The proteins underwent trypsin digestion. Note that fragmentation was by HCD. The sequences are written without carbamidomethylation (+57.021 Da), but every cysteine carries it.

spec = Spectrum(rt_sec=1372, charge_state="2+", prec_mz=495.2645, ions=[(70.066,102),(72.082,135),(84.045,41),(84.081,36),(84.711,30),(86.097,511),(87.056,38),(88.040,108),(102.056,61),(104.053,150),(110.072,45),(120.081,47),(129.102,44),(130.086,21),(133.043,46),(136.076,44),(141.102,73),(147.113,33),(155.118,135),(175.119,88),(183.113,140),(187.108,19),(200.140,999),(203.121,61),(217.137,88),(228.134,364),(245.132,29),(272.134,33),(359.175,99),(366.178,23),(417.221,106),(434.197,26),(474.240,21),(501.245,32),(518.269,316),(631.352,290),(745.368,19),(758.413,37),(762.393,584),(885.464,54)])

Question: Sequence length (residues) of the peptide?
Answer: Peptide length = 9 residues.

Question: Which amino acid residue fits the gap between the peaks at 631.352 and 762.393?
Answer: The peaks are 131.041 apart, matching methionine (M) with residue mass 131.040.

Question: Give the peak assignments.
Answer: 175.12 = y1, 417.22 = y4, 518.27 = y5, 631.35 = y6, 762.39 = y7, 228.13 = b2, 359.18 = b3, 272.13 = y2-NH3, 501.25 = y5-NH3, 745.37 = y7-NH3, 87.06 = a1, 200.14 = a2, 217.14 = int(IM-CO), 245.13 = int(IM), 86.10 = imm L/I, 104.05 = imm M

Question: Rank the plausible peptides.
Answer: NIMITGANR (confidence 99%)